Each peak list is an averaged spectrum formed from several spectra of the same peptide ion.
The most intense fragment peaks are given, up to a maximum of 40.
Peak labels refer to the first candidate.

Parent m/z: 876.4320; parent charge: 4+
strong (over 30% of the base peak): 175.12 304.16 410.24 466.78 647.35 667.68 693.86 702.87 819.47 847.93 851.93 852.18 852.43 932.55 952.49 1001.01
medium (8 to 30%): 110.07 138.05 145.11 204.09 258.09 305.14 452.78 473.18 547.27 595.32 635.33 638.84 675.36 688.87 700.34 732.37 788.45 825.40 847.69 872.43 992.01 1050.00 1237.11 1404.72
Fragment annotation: y1 +R = 175.12; y2 +E = 304.16; y18++ = 1050.00; y18+++ = 700.34; b1 +(itraq4)-C(cam) = 305.14; b3 +IE = 547.27; b4 +K(itraq4) = 819.47; b4++ = 410.24; b5 +I = 932.55; b5++ = 466.78; b7++ +PC(cam) = 595.32; b8++ +S = 638.84; b9 +Q = 1404.72; b9++ = 702.87; y11-H3PO4++ = 635.33; y13-H3PO4++ = 732.37; y17-H3PO4++ = 952.49; y18-H3PO4++ = 1001.01; y22-H3PO4++ = 1237.11; b9-H2O++ = 693.86; p-H3PO4++++ = 851.93; int. PC(cam) = 258.09; int. PC(cam)SQ = 473.18; int. PPTIEH = 675.36; imm H = 110.07; cleaved tag = 145.11; p-H3PO4++++ 13C = 852.18; p-H3PO4++++ 13C2 = 852.43
Peptide call: (itraq4)-C(cam)IEK(itraq4)IPC(cam)SQPPTIEHGSINLPRS(ph)SEER, probability 0.40 or (itraq4)-C(cam)IEK(itraq4)IPC(cam)SQPPTIEHGSINLPRSS(ph)EER, probability 0.30 or (itraq4)-C(cam)IEK(itraq4)IPC(cam)SQPPTIEHGS(ph)INLPRSSEER, probability 0.30
The doubt is over which residue is modified.

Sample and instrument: Material from Mus musculus was analysed. The spectra were recorded with HCD fragmentation.